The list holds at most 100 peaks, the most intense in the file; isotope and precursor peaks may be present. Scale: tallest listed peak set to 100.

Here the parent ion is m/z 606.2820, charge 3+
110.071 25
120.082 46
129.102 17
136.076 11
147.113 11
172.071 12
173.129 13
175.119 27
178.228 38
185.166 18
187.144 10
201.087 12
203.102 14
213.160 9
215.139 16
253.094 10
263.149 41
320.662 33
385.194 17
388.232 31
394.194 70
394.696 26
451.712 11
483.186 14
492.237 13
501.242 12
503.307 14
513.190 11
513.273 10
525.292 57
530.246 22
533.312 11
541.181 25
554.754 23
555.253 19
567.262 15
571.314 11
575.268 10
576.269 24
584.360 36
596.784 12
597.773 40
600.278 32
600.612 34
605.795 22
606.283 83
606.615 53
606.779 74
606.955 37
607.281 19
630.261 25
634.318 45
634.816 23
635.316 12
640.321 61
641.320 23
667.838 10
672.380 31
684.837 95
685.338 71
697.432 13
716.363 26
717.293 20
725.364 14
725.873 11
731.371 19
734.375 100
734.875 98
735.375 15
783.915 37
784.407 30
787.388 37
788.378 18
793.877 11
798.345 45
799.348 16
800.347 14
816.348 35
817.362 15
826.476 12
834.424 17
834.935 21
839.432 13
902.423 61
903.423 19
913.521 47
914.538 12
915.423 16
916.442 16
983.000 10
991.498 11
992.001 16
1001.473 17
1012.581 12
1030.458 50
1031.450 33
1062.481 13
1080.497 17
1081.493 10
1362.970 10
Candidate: TEDHFSVVDFN(deam)HNVR
Confidence: 0.99
Explained intensity: 43%; Measured neutral mass: 1815.824 Da
Fragment assignments: immonium H = 110.07 | immonium F = 120.08 | y1 = 175.12 | a2 = 203.10 | int. DH = 253.09 | y4++ = 263.15 | y5++ = 320.66 | y3 = 388.23 | y6++ = 394.19 | y6++ isotope = 394.70 | y7++ = 451.71 | b4 = 483.19 | y8-H2O++ = 492.24 | y8++ = 501.24 | y4 = 525.29 | prec-H2O+++ = 600.28 | prec-H2O+++ isotope = 600.61 | prec+++ = 606.28 | prec+++ isotope = 606.62 | prec+++ 2nd isotope = 606.96 | b5 = 630.26 | y5 = 640.32 | y5 isotope = 641.32 | y11++ = 667.84 | b6 = 717.29 | y6 = 787.39 | y13++ = 793.88 | b7-H2O = 798.35 | b7-H2O isotope = 799.35 | b7-H2O 2nd isotope = 800.35 | b7 = 816.35 | y7 = 902.42 | y7 isotope = 903.42 | b8 = 915.42 | y8 = 1001.47 | b9 = 1030.46

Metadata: Protein digestion was performed with trypsin. Instrument: Orbitrap Fusion Lumos (fragmentation by HCD).